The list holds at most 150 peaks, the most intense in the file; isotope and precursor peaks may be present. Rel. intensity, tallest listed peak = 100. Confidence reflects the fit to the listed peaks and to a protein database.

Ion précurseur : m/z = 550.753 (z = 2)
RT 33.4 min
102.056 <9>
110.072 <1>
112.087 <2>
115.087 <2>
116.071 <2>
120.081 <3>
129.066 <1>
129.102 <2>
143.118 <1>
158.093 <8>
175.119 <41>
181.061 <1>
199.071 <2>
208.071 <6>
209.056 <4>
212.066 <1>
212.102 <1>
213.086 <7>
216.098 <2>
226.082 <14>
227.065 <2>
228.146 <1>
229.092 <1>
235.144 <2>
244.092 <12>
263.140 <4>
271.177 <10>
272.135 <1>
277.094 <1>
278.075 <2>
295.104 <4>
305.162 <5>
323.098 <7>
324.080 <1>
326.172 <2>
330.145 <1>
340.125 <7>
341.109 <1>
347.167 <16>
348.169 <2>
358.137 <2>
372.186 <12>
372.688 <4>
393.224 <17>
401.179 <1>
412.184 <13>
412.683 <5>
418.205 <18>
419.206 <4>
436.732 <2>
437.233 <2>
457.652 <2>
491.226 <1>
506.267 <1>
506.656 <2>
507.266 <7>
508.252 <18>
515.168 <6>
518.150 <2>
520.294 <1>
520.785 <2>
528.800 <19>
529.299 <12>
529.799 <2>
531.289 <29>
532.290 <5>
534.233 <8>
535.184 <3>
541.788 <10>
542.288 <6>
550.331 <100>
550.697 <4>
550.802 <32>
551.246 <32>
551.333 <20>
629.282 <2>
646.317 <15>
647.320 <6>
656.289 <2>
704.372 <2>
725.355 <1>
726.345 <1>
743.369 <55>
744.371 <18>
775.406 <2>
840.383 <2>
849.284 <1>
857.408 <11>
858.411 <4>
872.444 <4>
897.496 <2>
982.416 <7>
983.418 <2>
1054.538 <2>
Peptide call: ENNPDLAGDR
Probability: 99%
Share of listed intensity explained: 43%
Cleavages seen: 7 of 9
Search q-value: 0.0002
Observed mass: 1099.491 Da
Residues the ladder does not order: E1-N2, G8-D9
Annotation: 102.056 (a1), 112.087 (imm R-NH3), 129.066 (int AG), 158.093 (y1-NH3), 175.119 (y1), 212.102 (int NP), 213.086 (int PD), 216.098 (a2), 226.082 (b2-H2O), 227.065 (b2-NH3), 229.092 (int NN), 244.092 (b2), 272.135 (y2-H2O), 326.172 (int PDL), 330.145 (a3), 340.125 (b3-H2O), 341.109 (b3-NH3), 347.167 (y3), 348.169 (y3 isotope), 358.137 (b3), 372.186 (y7²⁺), 372.688 (y7²⁺ isotope), 401.179 (y4-NH3), 418.205 (y4), 419.206 (y4 isotope), 531.289 (y5), 532.290 (y5 isotope), 646.317 (y6), 647.320 (y6 isotope), 725.355 (y7-H2O), 726.345 (y7-NH3), 743.369 (y7), 744.371 (y7 isotope), 840.383 (y8-NH3), 857.408 (y8), 858.411 (y8 isotope)

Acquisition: Proteins were subjected to digestion with trypsin. Acquisition instrument: Q Exactive.